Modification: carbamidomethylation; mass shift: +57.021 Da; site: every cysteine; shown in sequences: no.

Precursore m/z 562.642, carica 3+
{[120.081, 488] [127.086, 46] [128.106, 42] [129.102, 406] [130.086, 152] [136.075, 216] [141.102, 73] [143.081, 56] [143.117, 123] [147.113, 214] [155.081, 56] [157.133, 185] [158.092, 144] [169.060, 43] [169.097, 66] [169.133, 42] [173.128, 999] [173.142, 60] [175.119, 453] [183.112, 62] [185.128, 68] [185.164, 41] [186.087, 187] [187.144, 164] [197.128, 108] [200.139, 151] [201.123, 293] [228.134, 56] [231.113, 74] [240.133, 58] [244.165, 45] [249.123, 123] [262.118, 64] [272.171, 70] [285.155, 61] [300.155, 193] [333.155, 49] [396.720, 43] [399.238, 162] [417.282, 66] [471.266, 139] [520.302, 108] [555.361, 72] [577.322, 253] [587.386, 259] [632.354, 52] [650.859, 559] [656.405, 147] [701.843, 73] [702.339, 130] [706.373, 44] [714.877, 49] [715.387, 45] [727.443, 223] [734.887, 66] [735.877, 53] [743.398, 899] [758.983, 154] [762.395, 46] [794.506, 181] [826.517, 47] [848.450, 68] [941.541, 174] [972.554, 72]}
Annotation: 175.12 y1 +R, 471.27 y4 +PAQ, 399.24 y7 2+ +GIR, 520.30 y9 2+ +LE, 577.32 y10 2+ +N, 650.86 y11 2+ +F, 714.88 y12 2+ +Q, 743.40 y13 2+ +G, 201.12 b2 +SL, 158.09 y1-NH3, 706.37 y12-NH3 2+, 734.89 y13-NH3 2+, 183.11 b2-H2O, 240.13 b3-H2O, 173.13 a2, 141.10 internal-PA-CO, 169.10 internal-PA, 186.09 internal-GQ, 200.14 internal-NL-CO, 228.13 internal-NL, 262.12 internal-FN, 333.16 internal-GQF, 120.08 immonium F
Sequences that fit:
1. SLGQFNLEGIRPAQR, probability 99%
Mods: none
Elemental formula: C73H120N24O22
Bond coverage: 8 of 14
Likely co-fragmented peptide: ALDVATGILPR [z=2] - 185.13 b2, 272.17 y2, 300.16 b3, 555.36 y5, 656.41 y6, 727.44 y7, 941.54 y9

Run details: The sample was digested using trypsin. Acquired on Q Exactive.